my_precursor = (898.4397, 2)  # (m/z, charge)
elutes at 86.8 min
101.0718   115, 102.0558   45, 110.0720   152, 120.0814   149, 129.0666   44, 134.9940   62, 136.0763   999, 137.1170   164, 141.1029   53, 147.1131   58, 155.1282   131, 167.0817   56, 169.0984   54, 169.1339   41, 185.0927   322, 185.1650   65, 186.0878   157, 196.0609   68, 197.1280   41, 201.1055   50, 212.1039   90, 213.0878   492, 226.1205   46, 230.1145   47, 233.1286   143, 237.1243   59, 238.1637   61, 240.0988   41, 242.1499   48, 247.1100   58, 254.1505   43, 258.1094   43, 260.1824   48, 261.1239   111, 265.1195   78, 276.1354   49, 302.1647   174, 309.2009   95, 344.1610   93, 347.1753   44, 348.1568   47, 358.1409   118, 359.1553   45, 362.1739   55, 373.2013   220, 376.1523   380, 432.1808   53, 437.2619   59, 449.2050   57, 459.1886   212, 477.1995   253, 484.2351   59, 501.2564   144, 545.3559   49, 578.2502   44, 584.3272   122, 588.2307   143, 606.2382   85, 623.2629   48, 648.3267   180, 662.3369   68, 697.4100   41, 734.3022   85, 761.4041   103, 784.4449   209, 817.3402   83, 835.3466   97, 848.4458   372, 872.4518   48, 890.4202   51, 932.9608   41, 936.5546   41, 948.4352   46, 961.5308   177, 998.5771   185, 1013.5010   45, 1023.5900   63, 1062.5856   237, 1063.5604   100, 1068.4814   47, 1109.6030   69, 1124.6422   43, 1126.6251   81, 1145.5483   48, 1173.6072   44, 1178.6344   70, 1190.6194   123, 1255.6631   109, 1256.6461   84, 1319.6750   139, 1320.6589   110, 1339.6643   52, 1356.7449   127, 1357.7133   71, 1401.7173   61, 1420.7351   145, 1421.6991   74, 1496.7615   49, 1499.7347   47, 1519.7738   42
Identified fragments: imm(Q) at 101.0718 | imm(E) at 102.0558 | imm(F) at 120.0814 | imm(Y) at 136.0763 | y1-H2O at 137.1170 | y1 at 155.1282 | a2 at 185.0927 | int. QT-H2O at 212.1039 | b2 at 213.0878 | int. QT at 230.1145 | int. PY-CO at 233.1286 | int. YT-CO at 237.1243 | y2-CH4SO at 238.1637 | int. EQ-H2O at 240.0988 | int. YT-H2O at 247.1100 | int. EQ at 258.1094 | int. PY at 261.1239 | int. YT at 265.1195 | int. FQ at 276.1354 | y2 at 302.1647 | y3-CH4SO at 309.2009 | int. PYT-H2O at 344.1610 | int. FQA at 347.1753 | a3 at 348.1568 | b3-H2O at 358.1409 | int. TEQ at 359.1553 | int. PYT at 362.1739 | y3 at 373.2013 | b3 at 376.1523 | y4-CH4SO at 437.2619 | a4 at 449.2050 | b4-H2O at 459.1886 | b4 at 477.1995 | y4-NH3 at 484.2351 | y4 at 501.2564 | a5 at 578.2502 | y5-CH4SO at 584.3272 | b5-H2O at 588.2307 | b5 at 606.2382 | y5 at 648.3267 | y6-CH4SO at 697.4100 | b6 at 734.3022 | y6 at 761.4041 | y7-CH4SO at 784.4449 | b7-H2O at 817.3402 | b7 at 835.3466 | y7 at 848.4458 | b8 at 948.4352 | y8 at 961.5308 | y9-CH4SO at 998.5771 | y9 at 1062.5856 | y10-NH3 at 1173.6072 | y10 at 1190.6194 | y11 at 1319.6750 | y12 at 1420.7351
Putative IDs:
* DPYTEQTISLFQAM(+15.99)K(+8.01) | confident
Mods: oxidation on M14 and a heavy SILAC label on K15 | Monoisotopic mass: 1794.8590 Da | Precursor mass error: +3.3 ppm | Cleavages seen: 13 of 14 | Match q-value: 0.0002 | Order taken from the database: D1-P2

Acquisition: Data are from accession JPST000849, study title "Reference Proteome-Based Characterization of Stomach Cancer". The sample was sourced from Homo sapiens. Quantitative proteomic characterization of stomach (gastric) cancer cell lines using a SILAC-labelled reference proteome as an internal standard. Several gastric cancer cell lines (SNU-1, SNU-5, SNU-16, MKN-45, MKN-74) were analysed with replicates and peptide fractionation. Sample details: strain: SNU-16; material: cells; health: stomach cancer; fraction: fraction 6. Digestion of the proteins employed trypsin. Instrument used: Q Exactive. Fragmentation used: HCD.